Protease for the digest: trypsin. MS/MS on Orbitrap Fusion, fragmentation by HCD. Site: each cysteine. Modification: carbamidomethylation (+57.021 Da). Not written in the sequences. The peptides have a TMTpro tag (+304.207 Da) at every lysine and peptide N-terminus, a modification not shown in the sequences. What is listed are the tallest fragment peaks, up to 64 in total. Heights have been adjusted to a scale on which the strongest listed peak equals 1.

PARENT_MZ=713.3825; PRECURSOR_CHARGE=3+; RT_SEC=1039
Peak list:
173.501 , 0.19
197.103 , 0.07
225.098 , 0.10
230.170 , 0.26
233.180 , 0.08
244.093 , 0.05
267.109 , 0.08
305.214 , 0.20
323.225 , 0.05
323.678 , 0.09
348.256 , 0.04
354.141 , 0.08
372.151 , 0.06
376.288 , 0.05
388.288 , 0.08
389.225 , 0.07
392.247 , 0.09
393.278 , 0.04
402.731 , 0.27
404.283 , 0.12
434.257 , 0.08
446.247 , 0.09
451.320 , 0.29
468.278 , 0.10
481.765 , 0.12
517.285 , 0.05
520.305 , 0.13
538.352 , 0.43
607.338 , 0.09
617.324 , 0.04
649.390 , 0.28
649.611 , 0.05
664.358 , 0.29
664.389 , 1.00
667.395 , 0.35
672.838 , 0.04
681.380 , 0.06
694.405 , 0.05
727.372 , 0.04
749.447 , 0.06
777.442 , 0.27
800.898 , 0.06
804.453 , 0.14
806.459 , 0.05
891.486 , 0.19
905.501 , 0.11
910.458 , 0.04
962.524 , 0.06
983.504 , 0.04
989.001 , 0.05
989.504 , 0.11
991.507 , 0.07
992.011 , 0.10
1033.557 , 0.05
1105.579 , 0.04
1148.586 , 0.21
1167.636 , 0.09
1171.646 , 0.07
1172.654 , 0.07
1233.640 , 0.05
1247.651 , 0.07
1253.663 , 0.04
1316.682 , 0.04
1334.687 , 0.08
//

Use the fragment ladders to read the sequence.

From precursor m/z 713.3825 and charge 3+, the neutral mass comes to 2137.126 Da.

y ions: C-terminus first, starting mass water plus a proton (19.018):
y1 451.320: +432.302 = K(+304.21)
y2 538.352: +87.032 = S
y3 667.395: +129.043 = E
y4 804.453: +137.058 = H
y5 891.486: +87.033 = S
y7 1105.579: +214.093 = possibly D + V
y ion 1233.640: +128.061 = possibly Q, or A + G
From: last y ion; to: whole peptide (MH+); difference: 904.49 = a gap (residues unknown)

The b series is read from the N-terminus and starts from a proton (1.007):
b1 392.247: +391.240 = S with the terminal +304.21
b2 520.305: +128.058 = Q
b3 607.338: +87.033 = S
b4 664.358: +57.020 = G
b5 777.442: +113.084 = L/I
b6 905.501: +128.059 = Q
b7 962.524: +57.023 = G
b8 1033.557: +71.033 = A
b9 1148.586: +115.029 = D
b10 1247.651: +99.065 = V
b11 1334.687: +87.036 = S

The peptide in the match is SQSGLQGADVSHESK, at 2137.126 Da by calculation. Telling L from I takes more than these masses.

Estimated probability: 99%
Fragment annotation:
mz,ion
451.320,y1+
538.352,y2+
667.395,y3+
804.453,y4+
402.731,y4++
891.486,y5+
446.247,y5++
1105.579,y7+
1233.640,y9+
617.324,y9++
392.247,b1+
520.305,b2+
607.338,b3+
664.358,b4+
777.442,b5+
905.501,b6+
962.524,b7+
1033.557,b8+
1148.586,b9+
1247.651,b10+
1334.687,b11+
800.898,b13++
649.390,y3-H2O+
672.838,y10-NH3++
1316.682,b11-H2O+
727.372,b12-H2O++
749.447,a5+
197.103,internal SH-CO
225.098,internal SH
244.093,internal GAD
267.109,internal HE
354.141,internal SHE
372.151,internal QGAD
305.214,whole tag